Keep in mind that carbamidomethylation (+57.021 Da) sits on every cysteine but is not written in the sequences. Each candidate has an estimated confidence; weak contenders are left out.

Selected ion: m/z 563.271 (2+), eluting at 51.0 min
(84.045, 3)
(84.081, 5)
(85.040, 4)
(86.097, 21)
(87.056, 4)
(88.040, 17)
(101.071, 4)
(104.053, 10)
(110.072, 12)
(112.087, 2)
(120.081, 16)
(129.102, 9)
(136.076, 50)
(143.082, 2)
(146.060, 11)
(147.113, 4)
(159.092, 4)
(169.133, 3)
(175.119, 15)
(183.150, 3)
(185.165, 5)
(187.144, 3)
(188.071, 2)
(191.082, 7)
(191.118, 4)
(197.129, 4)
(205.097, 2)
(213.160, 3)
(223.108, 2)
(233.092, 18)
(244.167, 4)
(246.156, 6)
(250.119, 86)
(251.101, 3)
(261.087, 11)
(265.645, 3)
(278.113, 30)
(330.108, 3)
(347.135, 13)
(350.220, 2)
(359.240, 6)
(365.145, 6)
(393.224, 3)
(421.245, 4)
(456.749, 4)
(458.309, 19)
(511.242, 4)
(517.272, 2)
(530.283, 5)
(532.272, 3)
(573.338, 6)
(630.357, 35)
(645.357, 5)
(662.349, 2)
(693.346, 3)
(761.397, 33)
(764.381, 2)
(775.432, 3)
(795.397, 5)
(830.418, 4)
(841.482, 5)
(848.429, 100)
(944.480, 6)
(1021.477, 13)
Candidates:
  NYSMGDVIAR	99%
Calculated monoisotopic mass: 1124.5284 Da
Share of listed intensity explained: 73%
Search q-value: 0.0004
Measured neutral mass: 1124.527 Da
Peak annotations:
  86.097 imm(L/I)
  87.056 a1
  88.040 imm(D)
  104.053 imm(M)
  112.087 imm(R-NH3)
  136.076 imm(Y)
  175.119 y1
  185.165 internal VI-CO
  213.160 internal VI
  223.108 internal YS-CO
  233.092 internal YS-H2O
  246.156 y2
  250.119 a2
  251.101 internal YS
  261.087 b2-NH3
  278.113 b2
  347.135 b3-H2O
  359.240 y3
  365.145 b3
  458.309 y4
  573.338 y5
  630.357 y6
  761.397 y7
  830.418 y8-H2O
  848.429 y8

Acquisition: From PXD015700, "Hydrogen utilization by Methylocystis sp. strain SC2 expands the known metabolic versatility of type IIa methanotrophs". Biological source: Methylocystis hydrogenophila. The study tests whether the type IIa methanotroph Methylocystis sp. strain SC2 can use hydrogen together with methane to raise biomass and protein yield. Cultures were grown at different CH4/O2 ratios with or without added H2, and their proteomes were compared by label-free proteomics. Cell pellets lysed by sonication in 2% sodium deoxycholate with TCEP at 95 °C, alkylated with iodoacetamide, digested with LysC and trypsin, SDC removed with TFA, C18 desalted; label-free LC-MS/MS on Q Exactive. Recorded for this sample: strain: SC2; material: cells. Digestion of the proteins employed trypsin. Instrument used: Q Exactive.